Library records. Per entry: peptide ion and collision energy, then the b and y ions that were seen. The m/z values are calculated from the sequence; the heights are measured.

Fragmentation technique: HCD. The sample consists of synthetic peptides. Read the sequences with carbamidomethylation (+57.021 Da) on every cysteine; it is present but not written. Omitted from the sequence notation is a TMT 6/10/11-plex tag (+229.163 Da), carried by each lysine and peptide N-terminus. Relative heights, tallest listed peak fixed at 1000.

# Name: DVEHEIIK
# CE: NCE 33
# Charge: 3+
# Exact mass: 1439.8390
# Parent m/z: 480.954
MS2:
245.184 20 y2 2+
345.197 60 b1
355.687 810 b4 2+
376.276 440 y1
420.208 1000 b5 2+
434.776 60 y5 2+
444.266 70 b2
476.750 180 b6 2+
489.360 730 y2
533.293 20 b7 2+
573.308 600 b3
602.444 410 y3
710.367 110 b4
731.486 180 y4
839.410 40 b5
//

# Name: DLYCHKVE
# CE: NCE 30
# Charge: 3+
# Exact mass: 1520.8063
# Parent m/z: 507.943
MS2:
148.060 333 y1
247.129 125 y2
345.197 250 b1
371.226 417 y4 2+
451.242 208 y5 2+
458.281 417 b2
459.721 1000 b5 2+
589.315 125 y7 2+
604.387 917 y3
621.345 709 b3
638.350 375 b6 2+
741.446 333 y4
781.375 833 b4
901.476 42 y5
//

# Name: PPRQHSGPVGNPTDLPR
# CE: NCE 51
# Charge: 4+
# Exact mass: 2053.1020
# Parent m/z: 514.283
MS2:
175.119 750 y1
272.172 530 y2
282.503 80 b5 3+
290.692 110 b3 2+
311.514 60 b6 3+
354.721 80 b4 2+
385.256 1000 y3
423.251 320 b5 2+
466.767 240 b6 2+
495.278 800 b7 2+
500.283 370 y4
543.804 110 b8 2+
580.377 70 b3
593.338 70 b9 2+
601.330 400 y5
698.383 250 y6
//

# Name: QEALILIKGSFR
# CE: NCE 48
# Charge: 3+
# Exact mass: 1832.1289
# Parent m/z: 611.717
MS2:
120.081 150 F immonium
175.119 1000 y1
322.187 40 y2
358.229 230 b1
466.241 100 y4
468.795 20 y6 2+
487.271 340 b2
525.337 10 y7 2+
558.308 430 b3
581.879 10 y8 2+
638.421 40 y9 2+
671.393 350 b4
673.940 20 y10 2+
756.482 20 b10 2+
784.477 150 b5
823.499 40 y5
897.561 60 b6
936.583 40 y6
1010.645 20 b7
1049.667 60 y7
1162.751 40 y8
//

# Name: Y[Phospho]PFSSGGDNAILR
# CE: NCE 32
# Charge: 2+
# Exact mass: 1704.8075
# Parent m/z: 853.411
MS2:
175.119 400 y1
288.203 100 y2
401.287 40 y3
472.324 70 y4
473.200 1000 b1
570.253 30 b2
586.367 580 y5
617.315 70 y12 2+
701.394 40 y6
717.321 80 b3
758.416 50 y7
815.437 100 y8
891.385 20 b5
902.469 110 y9
948.407 20 b6
989.501 90 y10
1005.428 30 b7
1120.455 260 b8
1136.569 30 y11
1233.622 700 y12
1305.535 90 b10
1418.619 70 b11
1531.703 100 b12
//

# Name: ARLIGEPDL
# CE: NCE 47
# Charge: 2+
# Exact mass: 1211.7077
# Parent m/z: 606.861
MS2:
132.102 310 y1
247.129 689 y2
301.207 689 b1
342.242 138 b4 2+
344.182 1000 y3
370.753 379 b5 2+
435.274 828 b6 2+
457.308 689 b2
483.800 345 b7 2+
541.314 414 b8 2+
570.393 207 b3
740.498 310 b5
869.541 276 b6
1081.620 69 b8
//

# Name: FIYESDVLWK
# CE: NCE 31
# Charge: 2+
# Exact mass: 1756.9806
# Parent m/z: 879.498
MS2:
376.276 810 y1
377.239 890 b1
490.323 690 b2
562.355 750 y2
653.386 180 b3
675.439 510 y3
774.508 570 y4
782.429 400 b4
889.534 170 y5
976.567 520 y6
984.488 1000 b6
1083.556 590 b7
1105.609 390 y7
1196.640 850 b8
1268.672 760 y8
1381.756 550 y9
1382.719 350 b9
//

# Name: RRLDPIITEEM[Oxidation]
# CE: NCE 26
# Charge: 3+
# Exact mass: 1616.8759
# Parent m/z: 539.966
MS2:
166.053 330 y1
295.096 60 y2
385.745 560 b4 2+
490.814 80 b6 2+
525.186 40 y4
547.356 230 b7 2+
597.880 140 b8 2+
638.270 10 y5
662.401 700 b9 2+
726.922 1000 b10 2+
770.483 100 b4
848.407 70 y7
//

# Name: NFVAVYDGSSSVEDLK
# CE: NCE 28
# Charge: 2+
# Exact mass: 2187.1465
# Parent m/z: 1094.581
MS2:
344.213 30 b1
376.276 50 y1
489.360 120 y2
491.282 40 b2
590.350 80 b3
604.387 20 y3
661.387 60 b4
733.429 20 y4
760.456 80 b5
923.519 30 b6
1038.546 80 b7
1095.567 1000 b8
1150.615 80 y9
1265.642 20 y10
1428.706 40 y11
1527.774 10 y12
1598.811 20 y13
1699.801 10 b14
//